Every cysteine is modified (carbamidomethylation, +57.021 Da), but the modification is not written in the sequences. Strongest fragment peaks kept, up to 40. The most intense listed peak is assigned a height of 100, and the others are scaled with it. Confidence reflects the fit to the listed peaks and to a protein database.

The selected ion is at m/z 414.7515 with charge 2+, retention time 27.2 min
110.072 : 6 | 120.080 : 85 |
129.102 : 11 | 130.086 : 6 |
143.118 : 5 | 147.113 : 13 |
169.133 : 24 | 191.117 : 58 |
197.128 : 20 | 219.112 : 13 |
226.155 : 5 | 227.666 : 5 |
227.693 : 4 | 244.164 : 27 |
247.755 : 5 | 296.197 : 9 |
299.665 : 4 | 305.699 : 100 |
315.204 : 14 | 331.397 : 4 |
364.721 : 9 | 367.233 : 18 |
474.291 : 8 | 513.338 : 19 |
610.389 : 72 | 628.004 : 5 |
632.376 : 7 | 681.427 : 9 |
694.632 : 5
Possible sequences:
1. FAPVVAPK, firm, 99%
Modifications: none | Elemental formula: C41H65N9O9 | Calculated monoisotopic mass: 827.4905 Da | Precursor mass error: -2.5 ppm | Share of listed intensity explained: 88% | Backbone bonds with an ion: 6 of 7 | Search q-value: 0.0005 | Neutral mass: 827.488 Da | Order not fixed by the main ion series: none
Annotated peaks: y6 2+ = 305.699, imm F = 120.080, y6 = 610.389, a2 = 191.117, y2 = 244.164, internal PV-CO = 169.133, internal PV = 197.128, y5 = 513.338, internal APVV = 367.233, y3 = 315.204, y1 = 147.113, b2 = 219.112, y1-H2O = 129.102, y7 = 681.427, internal PVV = 296.197, y1-NH3 = 130.086, y2-H2O = 226.155

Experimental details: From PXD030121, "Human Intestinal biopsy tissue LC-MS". The sample was obtained from Homo sapiens. Sample conditions: material: colon biopsy tissue; clinical group: severe ulcerative colitis; treatment: none (no infliximab history). Enzyme used for proteolysis: trypsin. Instrument: Orbitrap Exploris 480, HCD.